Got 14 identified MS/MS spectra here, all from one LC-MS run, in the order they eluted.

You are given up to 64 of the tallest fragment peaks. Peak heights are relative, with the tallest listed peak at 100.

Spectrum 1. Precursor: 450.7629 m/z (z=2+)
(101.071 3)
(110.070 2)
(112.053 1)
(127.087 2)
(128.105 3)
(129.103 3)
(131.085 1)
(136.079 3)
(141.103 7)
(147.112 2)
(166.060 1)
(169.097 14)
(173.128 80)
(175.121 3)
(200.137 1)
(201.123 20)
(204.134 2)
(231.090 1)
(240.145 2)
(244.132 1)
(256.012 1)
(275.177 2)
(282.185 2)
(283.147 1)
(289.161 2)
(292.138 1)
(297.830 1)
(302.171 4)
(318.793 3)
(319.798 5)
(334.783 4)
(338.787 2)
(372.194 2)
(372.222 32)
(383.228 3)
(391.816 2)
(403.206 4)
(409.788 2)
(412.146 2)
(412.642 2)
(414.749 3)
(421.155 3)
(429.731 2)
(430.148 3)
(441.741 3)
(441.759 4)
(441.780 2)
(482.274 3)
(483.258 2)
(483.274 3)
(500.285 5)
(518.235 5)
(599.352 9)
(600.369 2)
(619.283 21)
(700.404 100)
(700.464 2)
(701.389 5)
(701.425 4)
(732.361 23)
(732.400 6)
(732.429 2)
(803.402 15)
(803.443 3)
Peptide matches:
  TVTVQPAGK: very strong
Marked peaks: imm Q at 101.071; y1-H2O+ at 129.103; internal PA-CO at 141.103; y1+ at 147.112; internal PA at 169.097; a2+ at 173.128; b2+ at 201.123; y2+ at 204.134; b3+ at 302.171; y4+ at 372.222; b4-H2O+ at 383.228; prec-H2O++ at 441.759; y5-NH3+ at 483.258; y5+ at 500.285; y6+ at 599.352; y7+ at 700.404

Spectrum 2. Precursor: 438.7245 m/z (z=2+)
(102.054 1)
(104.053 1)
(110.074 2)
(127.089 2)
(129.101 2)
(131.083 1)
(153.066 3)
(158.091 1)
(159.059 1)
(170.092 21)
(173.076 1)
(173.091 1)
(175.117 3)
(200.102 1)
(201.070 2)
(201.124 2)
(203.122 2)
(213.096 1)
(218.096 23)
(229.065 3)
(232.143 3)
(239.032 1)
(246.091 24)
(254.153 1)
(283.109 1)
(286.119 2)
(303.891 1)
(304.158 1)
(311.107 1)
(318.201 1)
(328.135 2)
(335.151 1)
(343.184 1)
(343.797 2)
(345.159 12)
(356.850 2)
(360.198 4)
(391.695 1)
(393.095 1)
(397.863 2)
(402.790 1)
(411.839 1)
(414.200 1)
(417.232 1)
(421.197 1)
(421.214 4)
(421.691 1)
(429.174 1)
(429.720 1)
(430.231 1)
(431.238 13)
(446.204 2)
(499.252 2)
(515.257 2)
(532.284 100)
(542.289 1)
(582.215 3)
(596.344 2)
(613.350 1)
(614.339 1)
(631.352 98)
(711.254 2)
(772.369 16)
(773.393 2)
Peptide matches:
  NMVTAQGR: very strong
Marked peaks: imm M at 104.053; y1-NH3+ at 158.091; internal TA at 173.091; y1+ at 175.117; internal AQ at 200.102; internal VT at 201.124; a2+ at 218.096; b2-NH3+ at 229.065; y2+ at 232.143; b2+ at 246.091; b3-NH3+ at 328.135; b3+ at 345.159; y3+ at 360.198; b4-NH3+ at 429.174; prec-H2O++ at 429.720; y4+ at 431.238; b4+ at 446.204; y5-NH3+ at 515.257; y5+ at 532.284; y6+ at 631.352

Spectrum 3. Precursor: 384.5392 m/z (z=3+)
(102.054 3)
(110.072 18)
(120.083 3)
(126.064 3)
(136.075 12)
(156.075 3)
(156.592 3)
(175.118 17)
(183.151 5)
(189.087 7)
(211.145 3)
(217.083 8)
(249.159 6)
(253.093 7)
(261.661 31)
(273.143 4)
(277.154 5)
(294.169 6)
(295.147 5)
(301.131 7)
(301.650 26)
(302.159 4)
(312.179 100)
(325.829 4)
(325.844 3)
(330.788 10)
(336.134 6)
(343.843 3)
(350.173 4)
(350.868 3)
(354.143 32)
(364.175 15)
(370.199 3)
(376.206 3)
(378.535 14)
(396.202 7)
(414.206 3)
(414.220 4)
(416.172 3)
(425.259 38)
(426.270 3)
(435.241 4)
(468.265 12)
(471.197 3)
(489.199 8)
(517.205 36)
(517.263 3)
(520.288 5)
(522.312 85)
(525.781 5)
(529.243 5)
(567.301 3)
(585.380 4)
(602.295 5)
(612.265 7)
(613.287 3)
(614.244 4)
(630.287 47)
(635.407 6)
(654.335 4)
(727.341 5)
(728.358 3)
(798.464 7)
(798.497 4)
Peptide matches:
  TDHYLPIHR: very strong
Marked peaks: imm H at 110.072; imm Y at 136.075; y2++ at 156.592; y1+ at 175.118; internal LP-CO at 183.151; a2+ at 189.087; internal LP at 211.145; b2+ at 217.083; internal YL-CO at 249.159; internal DH at 253.093; y4++ at 261.661; internal YL at 277.154; y2-H2O+ at 294.169; y2-NH3+ at 295.147; internal HY at 301.131; y2+ at 312.179; b3-H2O+ at 336.134; b3+ at 354.143; b6++ at 364.175; prec-H2O+++ at 378.535; y3+ at 425.259; y7++ at 468.265; b4+ at 517.205; y8-NH3++ at 517.263; y4+ at 522.312; y8++ at 525.781; internal DHYL at 529.243; a5+ at 602.295; b5+ at 630.287; y5+ at 635.407; b6+ at 727.341; y6+ at 798.464

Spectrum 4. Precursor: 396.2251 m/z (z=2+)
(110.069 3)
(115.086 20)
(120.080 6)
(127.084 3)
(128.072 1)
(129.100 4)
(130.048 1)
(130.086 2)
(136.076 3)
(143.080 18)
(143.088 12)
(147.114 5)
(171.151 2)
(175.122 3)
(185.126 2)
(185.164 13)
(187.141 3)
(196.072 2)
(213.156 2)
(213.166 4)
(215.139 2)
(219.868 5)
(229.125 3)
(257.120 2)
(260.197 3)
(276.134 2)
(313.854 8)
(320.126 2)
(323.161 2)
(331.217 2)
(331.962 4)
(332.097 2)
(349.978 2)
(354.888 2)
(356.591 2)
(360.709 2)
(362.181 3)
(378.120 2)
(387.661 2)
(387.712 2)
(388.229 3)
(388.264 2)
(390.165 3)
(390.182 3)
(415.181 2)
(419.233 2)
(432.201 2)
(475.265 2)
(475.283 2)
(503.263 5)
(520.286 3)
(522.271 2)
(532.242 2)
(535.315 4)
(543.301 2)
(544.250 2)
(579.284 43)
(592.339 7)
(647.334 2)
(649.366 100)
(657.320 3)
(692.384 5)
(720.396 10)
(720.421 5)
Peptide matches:
  AAGGFGAIK: very strong
Marked peaks: a2+ at 115.086; imm F at 120.080; y1-H2O+ at 129.100; y1-NH3+ at 130.086; b2+ at 143.080; y1+ at 147.114; internal AI at 185.126; a4+ at 229.125; b4+ at 257.120; y2+ at 260.197; y8++ at 360.709; prec-NH3++ at 387.712; b7+ at 532.242; y5+ at 535.315; y6+ at 592.339; y7+ at 649.366; y8+ at 720.396

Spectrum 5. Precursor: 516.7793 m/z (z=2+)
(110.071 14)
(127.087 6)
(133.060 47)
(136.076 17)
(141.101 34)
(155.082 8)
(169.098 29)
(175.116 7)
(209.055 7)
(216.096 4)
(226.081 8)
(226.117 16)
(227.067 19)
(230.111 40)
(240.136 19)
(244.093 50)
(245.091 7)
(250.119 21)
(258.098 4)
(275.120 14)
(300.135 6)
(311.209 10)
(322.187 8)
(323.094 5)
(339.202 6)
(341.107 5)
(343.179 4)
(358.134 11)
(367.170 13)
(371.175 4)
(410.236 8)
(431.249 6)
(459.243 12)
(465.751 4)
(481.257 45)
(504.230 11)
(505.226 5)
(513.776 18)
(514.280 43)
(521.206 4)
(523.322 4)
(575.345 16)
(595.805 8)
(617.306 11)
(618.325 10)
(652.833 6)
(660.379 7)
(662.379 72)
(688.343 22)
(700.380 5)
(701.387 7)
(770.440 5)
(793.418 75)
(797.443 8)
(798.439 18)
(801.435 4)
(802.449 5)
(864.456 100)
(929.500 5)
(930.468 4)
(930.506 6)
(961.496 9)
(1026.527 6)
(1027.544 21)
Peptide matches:
  APAMSSSLIR: very strong
Marked peaks: a2+ at 141.101; b2+ at 169.098; y1+ at 175.116; b3+ at 240.136; internal PAM at 300.135; a4+ at 343.179; b4+ at 371.175; y9++ at 481.257; y5+ at 575.345; y6+ at 662.379; y7+ at 793.418; y8+ at 864.456; y9+ at 961.496

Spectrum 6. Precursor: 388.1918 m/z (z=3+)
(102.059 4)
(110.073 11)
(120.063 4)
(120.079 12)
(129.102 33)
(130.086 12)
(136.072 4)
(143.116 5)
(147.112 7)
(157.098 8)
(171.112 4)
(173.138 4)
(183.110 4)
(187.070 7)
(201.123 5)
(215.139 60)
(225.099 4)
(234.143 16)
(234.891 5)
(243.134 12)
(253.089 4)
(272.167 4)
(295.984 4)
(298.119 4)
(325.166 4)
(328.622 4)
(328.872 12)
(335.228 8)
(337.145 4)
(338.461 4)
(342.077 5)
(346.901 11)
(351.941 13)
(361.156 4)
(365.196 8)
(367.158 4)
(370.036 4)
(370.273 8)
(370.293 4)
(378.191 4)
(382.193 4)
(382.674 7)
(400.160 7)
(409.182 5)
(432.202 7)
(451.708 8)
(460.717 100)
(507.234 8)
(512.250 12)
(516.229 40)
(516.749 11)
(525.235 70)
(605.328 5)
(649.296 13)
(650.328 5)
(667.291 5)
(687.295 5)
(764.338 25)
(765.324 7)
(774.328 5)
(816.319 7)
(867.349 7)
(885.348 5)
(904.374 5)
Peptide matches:
  IEGVDHFMSK: very strong
Marked peaks: imm H at 110.073; imm F at 120.079; y1-H2O+ at 129.102; y1-NH3+ at 130.086; y1+ at 147.112; internal GV at 157.098; internal EG at 187.070; a2+ at 215.139; y2+ at 234.143; b2+ at 243.134; y5++ at 325.166; prec-H2O+++ at 382.193; y6++ at 382.674; internal DHF at 400.160; internal GVDH at 409.182; y7++ at 432.202; y8-H2O++ at 451.708; y8++ at 460.717; y4+ at 512.250; y9-H2O++ at 516.229; y9++ at 525.235; y5+ at 649.296; y6+ at 764.338

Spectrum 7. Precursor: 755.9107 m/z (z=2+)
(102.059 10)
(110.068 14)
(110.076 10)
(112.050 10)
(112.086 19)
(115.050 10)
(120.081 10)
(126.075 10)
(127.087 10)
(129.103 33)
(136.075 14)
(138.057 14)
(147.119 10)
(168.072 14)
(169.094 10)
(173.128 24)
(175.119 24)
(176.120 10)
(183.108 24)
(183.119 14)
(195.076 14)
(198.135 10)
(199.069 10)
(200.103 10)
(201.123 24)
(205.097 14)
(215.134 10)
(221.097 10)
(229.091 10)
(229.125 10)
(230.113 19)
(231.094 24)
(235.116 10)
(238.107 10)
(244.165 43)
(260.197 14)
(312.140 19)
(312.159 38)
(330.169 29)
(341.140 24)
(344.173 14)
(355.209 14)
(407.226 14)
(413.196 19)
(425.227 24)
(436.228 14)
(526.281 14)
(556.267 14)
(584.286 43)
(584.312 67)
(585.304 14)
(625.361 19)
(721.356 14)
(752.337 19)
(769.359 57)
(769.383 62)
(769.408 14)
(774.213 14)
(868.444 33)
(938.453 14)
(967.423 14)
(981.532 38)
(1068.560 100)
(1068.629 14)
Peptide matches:
  VTELSLVGQPDQPK: very strong
Marked peaks: y1-H2O+ at 129.103; a2+ at 173.128; b2+ at 201.123; y2+ at 244.165; b3-H2O+ at 312.159; b3+ at 330.169; y10-NH3++ at 526.281; y5+ at 584.312; b6-H2O+ at 625.361; y7+ at 769.383; y8+ at 868.444; y9+ at 981.532; y10+ at 1068.560

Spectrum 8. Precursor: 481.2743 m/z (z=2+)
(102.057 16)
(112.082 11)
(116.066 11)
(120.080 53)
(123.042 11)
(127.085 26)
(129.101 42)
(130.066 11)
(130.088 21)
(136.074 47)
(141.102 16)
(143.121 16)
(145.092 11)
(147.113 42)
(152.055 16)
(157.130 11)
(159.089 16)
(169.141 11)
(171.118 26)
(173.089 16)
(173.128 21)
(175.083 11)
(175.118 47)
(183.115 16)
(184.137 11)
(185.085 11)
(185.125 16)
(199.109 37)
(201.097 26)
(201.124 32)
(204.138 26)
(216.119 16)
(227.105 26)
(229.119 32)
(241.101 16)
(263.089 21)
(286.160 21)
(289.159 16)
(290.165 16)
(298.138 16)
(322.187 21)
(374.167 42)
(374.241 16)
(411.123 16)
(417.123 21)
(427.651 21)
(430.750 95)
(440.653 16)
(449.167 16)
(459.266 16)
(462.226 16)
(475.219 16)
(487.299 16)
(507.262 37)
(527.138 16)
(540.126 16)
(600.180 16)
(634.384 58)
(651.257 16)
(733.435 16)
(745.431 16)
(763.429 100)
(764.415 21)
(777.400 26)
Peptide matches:
  TPEFLGLGK: very strong
Marked peaks: imm F at 120.080; y1-H2O+ at 129.101; y1-NH3+ at 130.088; y1+ at 147.113; b2+ at 199.109; y2+ at 204.138; y4+ at 374.241; y8++ at 430.750; b4+ at 475.219; y6+ at 634.384; y7-H2O+ at 745.431; y7+ at 763.429

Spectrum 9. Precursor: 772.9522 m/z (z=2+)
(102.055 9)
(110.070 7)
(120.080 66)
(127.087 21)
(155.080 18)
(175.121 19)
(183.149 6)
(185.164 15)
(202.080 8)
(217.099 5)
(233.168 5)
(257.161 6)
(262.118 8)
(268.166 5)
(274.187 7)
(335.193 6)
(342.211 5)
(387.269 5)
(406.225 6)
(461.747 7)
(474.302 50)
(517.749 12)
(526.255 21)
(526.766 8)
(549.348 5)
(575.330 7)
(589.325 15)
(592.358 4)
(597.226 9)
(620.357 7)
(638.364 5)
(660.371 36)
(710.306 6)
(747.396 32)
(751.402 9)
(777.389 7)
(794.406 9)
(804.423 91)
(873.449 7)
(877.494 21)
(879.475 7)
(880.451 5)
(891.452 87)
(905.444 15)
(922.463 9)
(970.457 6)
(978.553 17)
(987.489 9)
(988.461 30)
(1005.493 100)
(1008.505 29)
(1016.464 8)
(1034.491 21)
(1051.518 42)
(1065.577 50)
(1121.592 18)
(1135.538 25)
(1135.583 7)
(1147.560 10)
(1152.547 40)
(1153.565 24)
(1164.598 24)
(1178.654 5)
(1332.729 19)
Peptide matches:
  IVGPLSTGSLTLASTK: strong
Marked peaks: a2+ at 185.164; y3+ at 335.193; y4+ at 406.225; b6-H2O+ at 549.348; y6+ at 620.357; y13++ at 638.364; y9+ at 877.494; y10+ at 978.553; y11+ at 1065.577; y12+ at 1178.654; y14+ at 1332.729

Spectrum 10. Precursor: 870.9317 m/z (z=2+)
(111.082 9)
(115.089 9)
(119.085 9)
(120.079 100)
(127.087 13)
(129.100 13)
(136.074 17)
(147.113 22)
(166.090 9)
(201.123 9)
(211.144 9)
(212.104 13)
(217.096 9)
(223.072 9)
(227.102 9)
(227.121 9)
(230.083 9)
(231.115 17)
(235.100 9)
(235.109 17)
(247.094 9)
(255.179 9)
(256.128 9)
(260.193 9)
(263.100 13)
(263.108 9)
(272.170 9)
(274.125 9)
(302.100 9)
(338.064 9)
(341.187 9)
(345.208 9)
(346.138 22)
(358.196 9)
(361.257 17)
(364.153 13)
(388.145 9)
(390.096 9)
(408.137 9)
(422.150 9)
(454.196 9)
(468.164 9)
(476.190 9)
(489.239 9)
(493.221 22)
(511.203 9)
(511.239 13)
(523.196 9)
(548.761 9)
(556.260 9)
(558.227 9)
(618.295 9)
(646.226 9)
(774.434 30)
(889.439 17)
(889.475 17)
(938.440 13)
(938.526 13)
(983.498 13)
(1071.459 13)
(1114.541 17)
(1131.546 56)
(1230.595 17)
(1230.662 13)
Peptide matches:
  FDFTVQNDGEQVTLK: strong
Marked peaks: imm F at 120.079; y1-H2O+ at 129.100; y1+ at 147.113; a2+ at 235.109; y2+ at 260.193; b2+ at 263.100; y7+ at 774.434; y8+ at 889.475; y10-NH3+ at 1114.541; y10+ at 1131.546

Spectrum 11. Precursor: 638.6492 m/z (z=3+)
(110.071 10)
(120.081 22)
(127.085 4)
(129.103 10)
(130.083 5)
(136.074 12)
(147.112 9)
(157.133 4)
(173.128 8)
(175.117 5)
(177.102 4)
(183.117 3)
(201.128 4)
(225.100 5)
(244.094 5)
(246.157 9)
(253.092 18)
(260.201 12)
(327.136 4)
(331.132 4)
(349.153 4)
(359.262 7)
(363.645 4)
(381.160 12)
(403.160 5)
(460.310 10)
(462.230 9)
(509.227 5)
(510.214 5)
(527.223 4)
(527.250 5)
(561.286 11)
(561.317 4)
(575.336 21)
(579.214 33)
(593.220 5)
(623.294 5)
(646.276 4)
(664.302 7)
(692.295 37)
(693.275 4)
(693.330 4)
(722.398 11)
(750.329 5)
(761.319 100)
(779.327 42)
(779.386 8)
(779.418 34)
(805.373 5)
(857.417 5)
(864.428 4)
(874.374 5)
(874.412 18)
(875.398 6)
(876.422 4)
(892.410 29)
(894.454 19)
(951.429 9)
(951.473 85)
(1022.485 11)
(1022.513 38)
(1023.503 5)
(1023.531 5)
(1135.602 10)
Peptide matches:
  DHPDNLSLAGDGFDTVIK: very strong
Marked peaks: imm H at 110.071; imm F at 120.081; y1-H2O+ at 129.103; y1+ at 147.112; a2+ at 225.100; b2+ at 253.092; y2+ at 260.201; y3+ at 359.262; b7-H2O++ at 381.160; y4+ at 460.310; y5+ at 575.336; b5+ at 579.214; a6+ at 664.302; b6+ at 692.295; y6+ at 722.398; b7-H2O+ at 761.319; b7+ at 779.327; y7+ at 779.418; b8-H2O+ at 874.412; b8-NH3+ at 875.398; b8+ at 892.410; y8+ at 894.454; y9+ at 951.473; y10+ at 1022.513; y11+ at 1135.602

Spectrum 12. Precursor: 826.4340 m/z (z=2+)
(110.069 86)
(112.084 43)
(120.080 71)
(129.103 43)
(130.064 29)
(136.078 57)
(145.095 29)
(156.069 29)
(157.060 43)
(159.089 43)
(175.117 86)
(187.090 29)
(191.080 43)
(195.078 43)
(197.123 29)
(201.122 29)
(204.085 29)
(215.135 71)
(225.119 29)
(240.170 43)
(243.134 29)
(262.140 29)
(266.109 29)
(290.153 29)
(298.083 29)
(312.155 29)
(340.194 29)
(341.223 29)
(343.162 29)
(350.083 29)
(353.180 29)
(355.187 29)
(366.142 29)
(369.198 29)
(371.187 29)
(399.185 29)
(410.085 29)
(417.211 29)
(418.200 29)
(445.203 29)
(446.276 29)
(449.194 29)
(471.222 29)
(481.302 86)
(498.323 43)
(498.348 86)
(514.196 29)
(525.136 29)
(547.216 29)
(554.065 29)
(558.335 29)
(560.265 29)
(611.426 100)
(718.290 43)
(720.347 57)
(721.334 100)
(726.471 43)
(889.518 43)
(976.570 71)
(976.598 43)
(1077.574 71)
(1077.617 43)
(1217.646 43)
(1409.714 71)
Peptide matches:
  ELSSGTTSYDIPLLR: strong
Marked peaks: imm Y at 136.078; y1+ at 175.117; a2+ at 215.135; b2-H2O+ at 225.119; b2+ at 243.134; b3-H2O+ at 312.155; b4-H2O+ at 399.185; y4+ at 498.348; y5+ at 611.426; y7+ at 889.518; y9+ at 1077.574; y11-H2O+ at 1217.646; y13+ at 1409.714

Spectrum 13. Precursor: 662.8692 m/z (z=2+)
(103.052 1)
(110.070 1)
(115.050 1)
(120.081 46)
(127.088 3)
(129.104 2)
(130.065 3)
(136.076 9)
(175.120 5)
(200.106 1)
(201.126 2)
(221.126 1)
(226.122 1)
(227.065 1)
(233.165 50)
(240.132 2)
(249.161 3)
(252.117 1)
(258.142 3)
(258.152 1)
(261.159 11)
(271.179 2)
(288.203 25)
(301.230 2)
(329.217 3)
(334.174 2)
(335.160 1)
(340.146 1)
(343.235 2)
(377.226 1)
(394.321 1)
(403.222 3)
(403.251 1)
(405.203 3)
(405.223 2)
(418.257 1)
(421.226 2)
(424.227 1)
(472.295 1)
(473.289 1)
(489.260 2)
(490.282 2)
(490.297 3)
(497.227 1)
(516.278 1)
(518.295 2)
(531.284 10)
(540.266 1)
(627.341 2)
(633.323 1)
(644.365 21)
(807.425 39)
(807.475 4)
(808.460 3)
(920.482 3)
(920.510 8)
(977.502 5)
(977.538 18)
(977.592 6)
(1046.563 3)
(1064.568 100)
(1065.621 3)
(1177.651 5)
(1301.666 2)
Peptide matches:
  FLSGLYLQDLR: very strong
Marked peaks: imm F at 120.081; imm Y at 136.076; y1+ at 175.120; a2+ at 233.165; internal LSG-H2O at 240.132; internal LSG at 258.142; b2+ at 261.159; y2-NH3+ at 271.179; y2+ at 288.203; internal GLY at 334.174; y3+ at 403.222; b4+ at 405.203; a5+ at 490.297; b5+ at 518.295; y4+ at 531.284; y5-NH3+ at 627.341; y5+ at 644.365; y6+ at 807.425; y7+ at 920.510; y8+ at 977.538; y9-H2O+ at 1046.563; y9+ at 1064.568; y10+ at 1177.651

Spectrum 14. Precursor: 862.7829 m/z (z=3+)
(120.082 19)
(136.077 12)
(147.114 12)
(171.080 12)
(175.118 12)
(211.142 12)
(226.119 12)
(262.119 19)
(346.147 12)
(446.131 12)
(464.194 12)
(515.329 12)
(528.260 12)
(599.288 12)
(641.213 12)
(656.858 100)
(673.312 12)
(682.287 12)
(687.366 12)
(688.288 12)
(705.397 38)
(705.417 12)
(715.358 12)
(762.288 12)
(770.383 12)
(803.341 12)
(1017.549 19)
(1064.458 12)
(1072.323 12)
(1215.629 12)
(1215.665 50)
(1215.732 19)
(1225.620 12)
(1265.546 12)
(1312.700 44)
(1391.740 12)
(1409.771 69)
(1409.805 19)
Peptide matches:
  TASFNDANSGVIPPPTSTLSNLINR: strong
Protein match: Peroxidase (LOC115719602, A0A803PWX8)
Marked peaks: imm F at 120.082; y1+ at 175.118; internal IP at 211.142; internal FN at 262.119; y4+ at 515.329; y12++ at 656.858; y13++ at 705.397; b8-H2O+ at 803.341; y9+ at 1017.549; b11+ at 1064.458; y11+ at 1215.665; y12+ at 1312.700; y13-H2O+ at 1391.740; y13+ at 1409.771

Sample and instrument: In terms of species, the sample is from Cannabis sativa. Recorded for this sample: material: hypocotyl; treatment: cadmium + silicon. Proteins were digested with trypsin. Peptides were fragmented with CID and the spectra were recorded on TripleTOF 6600.